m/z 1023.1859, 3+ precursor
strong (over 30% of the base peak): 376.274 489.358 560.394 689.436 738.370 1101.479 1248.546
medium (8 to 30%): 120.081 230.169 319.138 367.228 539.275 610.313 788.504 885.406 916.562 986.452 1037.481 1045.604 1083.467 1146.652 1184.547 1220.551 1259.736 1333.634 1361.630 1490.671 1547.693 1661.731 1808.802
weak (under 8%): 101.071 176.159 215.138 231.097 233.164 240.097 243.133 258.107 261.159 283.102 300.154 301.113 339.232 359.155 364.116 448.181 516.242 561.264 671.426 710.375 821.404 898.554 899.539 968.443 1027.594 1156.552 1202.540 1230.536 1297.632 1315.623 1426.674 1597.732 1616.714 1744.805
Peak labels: 376.274 y1 | 489.358 y2 | 560.394 y3 | 689.436 y4 | 788.504 y5 | 916.562 y6 | 1045.604 y7 | 1146.652 y8 | 1259.736 y9 | 367.228 b1 | 539.275 b3 | 610.313 b4 | 738.370 b5 | 885.406 b6 | 986.452 b7 | 1101.479 b8 | 1248.546 b9 | 1361.630 b10 | 1490.671 b11 | 1547.693 b12 | 1661.731 b13 | 1808.802 b14 | 671.426 y4-H2O | 898.554 y6-H2O | 899.539 y6-NH3 | 1027.594 y7-H2O | 821.404 b6-CH4SO | 968.443 b7-H2O | 1037.481 b8-CH4SO | 1083.467 b8-H2O | 1184.547 b9-CH4SO | 1230.536 b9-H2O | 1297.632 b10-CH4SO | 1426.674 b11-CH4SO | 1597.732 b13-CH4SO | 1744.805 b14-CH4SO | 339.232 a1 | 710.375 a5 | 1220.551 a9 | 1333.634 a10 | 215.138 int(LT) | 231.097 int(TE) | 233.164 int(FI-CO) | 240.097 int(EQ-H2O) | 243.133 int(IE) | 258.107 int(EQ) | 261.159 int(FI) | 283.102 int(EGN-H2O) | 300.154 int(IEG) | 301.113 int(EGN) | 319.138 int(GNF) | 359.155 int(TEQ) | 364.116 int(M(ox)TD) | 448.181 int(AQM(ox)T) | 101.071 imm. Q | 120.081 imm. F | 230.169 intact tag
Sequence: (tmt)-HGDAQM(ox)TDFIEGNFLTEQVEAIK(tmt) (secure, 99%)
Modified residues: a TMT 6/10/11-plex tag on the N-terminus, oxidation on M6 and a TMT 6/10/11-plex tag on K23; Chemical formula: C129[13C]8H213N31[15N]2O44S; Theoretical neutral mass: 3066.5374 Da; Precursor mass error: -0.5 ppm; Backbone bonds with an ion: 21 of 22; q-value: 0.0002; Precursor neutral mass: 3066.536 Da; Order not fixed by the main ion series: G2-D3

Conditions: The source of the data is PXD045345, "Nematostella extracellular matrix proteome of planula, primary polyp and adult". Organism: Nematostella vectensis. Sample conditions: material: decellularized mesoglea (extracellular matrix). The sample was digested using trypsin. Acquisition was done on Q Exactive.